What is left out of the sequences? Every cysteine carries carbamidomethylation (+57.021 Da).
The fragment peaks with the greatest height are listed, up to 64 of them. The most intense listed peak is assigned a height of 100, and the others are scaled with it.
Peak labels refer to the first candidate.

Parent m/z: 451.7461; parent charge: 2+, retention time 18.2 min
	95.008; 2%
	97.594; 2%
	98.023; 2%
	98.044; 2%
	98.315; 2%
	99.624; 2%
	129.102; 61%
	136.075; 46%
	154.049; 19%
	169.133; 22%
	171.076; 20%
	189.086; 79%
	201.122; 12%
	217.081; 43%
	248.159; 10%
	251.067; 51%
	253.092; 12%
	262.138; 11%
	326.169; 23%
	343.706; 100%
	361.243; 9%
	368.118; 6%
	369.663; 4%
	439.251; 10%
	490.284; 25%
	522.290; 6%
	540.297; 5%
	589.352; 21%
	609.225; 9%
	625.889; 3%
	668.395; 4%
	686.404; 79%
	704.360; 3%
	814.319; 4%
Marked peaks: 248.159 y2, 361.243 y3, 490.284 y4, 589.352 y5, 686.404 y6, 343.706 y6++, 217.081 b2, 129.102 y1-H2O, 668.395 y6-H2O, 189.086 a2, 326.169 internal EPV, 439.251 internal PVEL, 540.297 internal PVELT
Proposed peptides:
* SEPVELTK: confident
Modified residues: none
Calculated monoisotopic mass: 901.4757 Da
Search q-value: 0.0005
From protein: ATP-dependent Clp protease ATP-binding subunit ClpX (clpX, A0R196)
Location: 107-114
Residues whose order the peaks leave open: S1-E2, T7-K8

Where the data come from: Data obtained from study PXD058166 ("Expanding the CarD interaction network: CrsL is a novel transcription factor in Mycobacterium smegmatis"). The sample was sourced from Mycolicibacterium smegmatis. FLAG pull-downs were used to find interaction partners of the essential transcription factor CarD and of ApeB in Mycobacterium smegmatis. Eluates from CarD-FLAG, ApeB-FLAG and untagged wild-type strains were analysed at exponential and stationary growth phase, one run each. Proteins were digested with trypsin. MS2 spectra: HCD, acquired on Orbitrap Fusion Lumos.